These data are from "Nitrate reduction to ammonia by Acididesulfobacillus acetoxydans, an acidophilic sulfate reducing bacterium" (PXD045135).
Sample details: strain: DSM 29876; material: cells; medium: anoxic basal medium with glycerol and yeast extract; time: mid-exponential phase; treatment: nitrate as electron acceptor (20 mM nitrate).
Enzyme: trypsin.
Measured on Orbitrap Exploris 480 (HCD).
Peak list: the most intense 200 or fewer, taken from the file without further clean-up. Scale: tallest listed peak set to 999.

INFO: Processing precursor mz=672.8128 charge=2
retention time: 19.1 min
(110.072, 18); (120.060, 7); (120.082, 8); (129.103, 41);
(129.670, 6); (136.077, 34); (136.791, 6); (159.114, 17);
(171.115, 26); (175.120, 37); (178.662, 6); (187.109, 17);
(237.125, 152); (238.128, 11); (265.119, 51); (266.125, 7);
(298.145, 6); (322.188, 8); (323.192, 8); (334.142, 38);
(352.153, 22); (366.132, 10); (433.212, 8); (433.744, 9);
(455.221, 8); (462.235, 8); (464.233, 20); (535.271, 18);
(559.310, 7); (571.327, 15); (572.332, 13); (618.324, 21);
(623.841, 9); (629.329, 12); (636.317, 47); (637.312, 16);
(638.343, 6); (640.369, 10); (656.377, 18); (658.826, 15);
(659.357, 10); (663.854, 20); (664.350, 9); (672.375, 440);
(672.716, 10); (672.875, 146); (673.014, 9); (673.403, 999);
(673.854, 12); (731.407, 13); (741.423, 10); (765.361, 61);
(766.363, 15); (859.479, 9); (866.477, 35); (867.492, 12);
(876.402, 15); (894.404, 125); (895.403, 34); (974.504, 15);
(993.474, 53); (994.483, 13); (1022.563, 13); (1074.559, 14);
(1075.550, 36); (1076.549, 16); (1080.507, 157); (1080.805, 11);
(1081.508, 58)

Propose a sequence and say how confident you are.
- TYSVEETASAMR (almost certain)

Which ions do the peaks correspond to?
1080.507	y10
237.125	a2
894.404	y8
765.361	y7
1081.508	y10 M+1
993.474	y9
265.119	b2
636.317	y6
334.142	b3-H2O
175.120	y1
136.077	imm(Y)
895.403	y8 M+1
352.153	b3
464.233	y4
535.271	y5
159.114	internal-SV-CO
187.109	internal-SV
766.363	y7 M+1
994.483	y9 M+1
238.128	a2 M+1
433.212	b4-H2O
266.125	b2 M+1
Probable co-eluting peptide: VAVTDQLGVTGER, 2+, precursor 672.86. Ions: b2 171.115, y4 462.235, y6 618.324, y7 731.407, y10 1075.550